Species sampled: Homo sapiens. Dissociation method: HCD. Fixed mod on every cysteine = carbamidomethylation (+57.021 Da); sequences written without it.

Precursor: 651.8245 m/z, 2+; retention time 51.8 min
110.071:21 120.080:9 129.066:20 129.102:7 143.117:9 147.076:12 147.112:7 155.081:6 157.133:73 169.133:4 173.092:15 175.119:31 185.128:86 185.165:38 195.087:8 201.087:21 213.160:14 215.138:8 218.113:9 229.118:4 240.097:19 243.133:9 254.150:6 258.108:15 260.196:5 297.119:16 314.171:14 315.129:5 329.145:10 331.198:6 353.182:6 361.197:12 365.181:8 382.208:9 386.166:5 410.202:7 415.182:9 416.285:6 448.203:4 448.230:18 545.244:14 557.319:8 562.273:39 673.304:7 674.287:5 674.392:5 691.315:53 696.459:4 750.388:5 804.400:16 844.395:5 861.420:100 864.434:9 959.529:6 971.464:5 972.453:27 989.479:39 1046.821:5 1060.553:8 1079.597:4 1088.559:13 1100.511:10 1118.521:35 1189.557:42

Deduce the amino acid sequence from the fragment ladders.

Precursor record: m/z 651.8245 | charge 2+ | neutral mass 1301.634 Da.

y ions in order from the C-terminus, measured from water plus a proton (19.018):
y1 175.119: +156.101 = R
y2 361.197: +186.078 = W
y3 448.230: +87.033 = S
y4 562.273: +114.043 = N
y5 691.315: +129.042 = E
y6 804.400: +113.085 = L/I
y7 861.420: +57.020 = G
y8 989.479: +128.059 = Q
y9 1118.521: +129.042 = E
y10 1189.557: +71.036 = A
Interval from the last y ion to the full peptide (MH+): 113.08 = L/I

b ions read from the N-terminal end; the starting point is a proton (1.007):
b2 185.128: +184.121 = tentatively A + L/I, order unknown
b3 314.171: +129.043 = E

The peptide matched here is IAEQGLENSWR; its mass is calculated as 1301.636 Da. Caveat: nothing in these steps tells L from I.

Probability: 0.99
Identified fragments:
a2	157.133
internal-AE-CO	173.092
y1	175.119
b2	185.128
internal-AE	201.087
internal-LE-CO	215.138
internal-EQ-H2O	240.097
internal-LE	243.133
internal-EQ	258.108
internal-EQG-H2O	297.119
b3	314.171
internal-EQG	315.129
internal-AEQ	329.145
y2	361.197
internal-AEQG	386.166
y3	448.230
y4-NH3	545.244
y4	562.273
y5-H2O	673.304
y5-NH3	674.287
y5	691.315
y6	804.400
y7-NH3	844.395
y7	861.420
y8-H2O	971.464
y8-NH3	972.453
y8	989.479
y9-H2O	1100.511
y9	1118.521
y10	1189.557